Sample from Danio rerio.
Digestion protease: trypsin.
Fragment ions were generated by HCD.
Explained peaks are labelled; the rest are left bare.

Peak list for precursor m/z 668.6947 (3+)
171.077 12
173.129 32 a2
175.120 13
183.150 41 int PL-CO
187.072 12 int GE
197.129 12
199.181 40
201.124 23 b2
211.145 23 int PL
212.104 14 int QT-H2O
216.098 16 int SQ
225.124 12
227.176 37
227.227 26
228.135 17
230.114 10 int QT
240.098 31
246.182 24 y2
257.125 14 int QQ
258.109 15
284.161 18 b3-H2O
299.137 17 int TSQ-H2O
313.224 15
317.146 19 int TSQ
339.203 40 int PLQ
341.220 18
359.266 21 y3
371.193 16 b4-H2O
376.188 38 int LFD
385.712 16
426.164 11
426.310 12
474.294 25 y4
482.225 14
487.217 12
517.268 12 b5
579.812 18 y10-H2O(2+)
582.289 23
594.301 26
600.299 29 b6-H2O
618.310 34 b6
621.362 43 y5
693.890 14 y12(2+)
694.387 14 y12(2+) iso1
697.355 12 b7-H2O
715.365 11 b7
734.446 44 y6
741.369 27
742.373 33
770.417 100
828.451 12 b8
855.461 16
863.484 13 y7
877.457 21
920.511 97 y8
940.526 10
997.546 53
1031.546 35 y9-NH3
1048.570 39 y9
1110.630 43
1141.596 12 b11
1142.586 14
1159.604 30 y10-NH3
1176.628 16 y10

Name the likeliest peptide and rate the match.
LSTSQTPLQQGELFDLVK
Confidence: 0.99

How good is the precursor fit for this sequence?
The calculated m/z equals 668.6931; accordingly, the error equals +2.4 ppm.

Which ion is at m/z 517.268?
The ion at m/z 517.268 is b5, corresponding to the first 5 residues (LSTSQ), charge 1+.

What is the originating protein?
Carnitine palmitoyltransferase 1Aa (Liver) isoform X1 (cpt1aa, A0AC58FZ10), residues 685 to 702.

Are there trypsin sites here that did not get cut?
No, none.